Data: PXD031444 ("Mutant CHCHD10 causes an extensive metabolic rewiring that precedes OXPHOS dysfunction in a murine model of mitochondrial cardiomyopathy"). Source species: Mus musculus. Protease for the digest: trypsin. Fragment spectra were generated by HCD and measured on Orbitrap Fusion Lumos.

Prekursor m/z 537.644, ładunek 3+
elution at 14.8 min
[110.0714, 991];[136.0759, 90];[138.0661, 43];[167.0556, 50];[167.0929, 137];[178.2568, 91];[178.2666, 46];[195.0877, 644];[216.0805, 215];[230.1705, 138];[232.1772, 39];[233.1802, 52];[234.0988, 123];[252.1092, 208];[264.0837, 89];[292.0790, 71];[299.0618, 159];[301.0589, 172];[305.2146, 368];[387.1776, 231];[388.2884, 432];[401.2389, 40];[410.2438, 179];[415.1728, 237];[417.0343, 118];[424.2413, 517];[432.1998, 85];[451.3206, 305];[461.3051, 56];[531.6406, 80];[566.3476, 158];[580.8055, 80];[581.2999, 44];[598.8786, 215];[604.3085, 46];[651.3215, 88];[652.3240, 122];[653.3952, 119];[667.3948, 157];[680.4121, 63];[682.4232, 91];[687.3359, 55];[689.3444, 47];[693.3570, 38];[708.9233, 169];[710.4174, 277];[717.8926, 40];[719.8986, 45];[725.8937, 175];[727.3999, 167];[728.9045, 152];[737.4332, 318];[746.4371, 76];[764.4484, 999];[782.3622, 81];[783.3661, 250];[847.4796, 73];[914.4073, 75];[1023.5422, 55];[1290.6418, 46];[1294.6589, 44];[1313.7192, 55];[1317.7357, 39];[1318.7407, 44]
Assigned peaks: immonium H (110.0714), immonium Y (136.0759), a2+ (167.0929), b2+ (195.0877), b3-H2O+ (234.0988), b3+ (252.1092), tag ion (305.2146), a4+ (387.1776), b4+ (415.1728), b5++ (424.2413), y1+ (451.3206), parent-H2O+++ (531.6406), y2+ (566.3476), b8++ (580.8055), y5++ (598.8786), GYK[TMTpro] internal (653.3952), y3+ (667.3948), y6++ (680.4121), y7++ (708.9233), GGYK[TMTpro] internal (710.4174), y8++ (737.4332), y4-H2O+ (746.4371), y4+ (764.4484), b5+ (847.4796)
Shortlist:
  HGGYK[TMTpro]PTDK[TMTpro], confident
Modifications: a TMTpro tag on K5 and a TMTpro tag on K9 | Elemental formula: C60[13C]14H117N15[15N]4O20 | Calculated mass: 1609.9073 Da | Bonds covered: 8 of 8 | Source protein: Creatine kinase M-type (Ckm, P07310) | Location: 97-105 | Neutral mass: 1609.910 Da